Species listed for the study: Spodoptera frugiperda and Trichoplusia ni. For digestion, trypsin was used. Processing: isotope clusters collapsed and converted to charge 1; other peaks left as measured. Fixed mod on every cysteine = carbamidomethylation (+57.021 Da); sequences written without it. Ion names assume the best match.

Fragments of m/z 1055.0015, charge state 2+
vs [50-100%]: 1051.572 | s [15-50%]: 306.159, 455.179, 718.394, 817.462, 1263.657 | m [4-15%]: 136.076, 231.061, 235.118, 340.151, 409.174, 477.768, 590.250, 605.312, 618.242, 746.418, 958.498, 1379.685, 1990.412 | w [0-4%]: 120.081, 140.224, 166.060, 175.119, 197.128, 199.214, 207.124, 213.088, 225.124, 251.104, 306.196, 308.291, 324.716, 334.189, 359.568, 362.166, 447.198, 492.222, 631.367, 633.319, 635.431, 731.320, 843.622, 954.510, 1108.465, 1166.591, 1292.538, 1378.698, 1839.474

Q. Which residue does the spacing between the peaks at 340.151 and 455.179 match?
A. Delta = 115.028; match: aspartate (D) (residue mass 115.027).

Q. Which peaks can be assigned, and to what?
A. 175.119 y1; 306.159 y2; 492.222 y4; 605.312 y5; 718.394 y6; 817.462 y7; 954.510 y8; 1051.572 y9; 1166.591 y10; 1263.657 y11; 225.124 b2; 340.151 b3; 455.179 b4; 618.242 b5; 731.320 b6; 1292.538 b11; 197.128 a2; 590.250 a5; 207.124 internal PH-CO; 213.088 internal DP; 231.061 internal DD; 235.118 internal PH; 334.189 internal PHV; 447.198 internal PDPH; 136.076 imm. Y

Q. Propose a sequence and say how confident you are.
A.
#1 (-17.03)-QIDDYLDPDPHVLLADMR | secure, 99%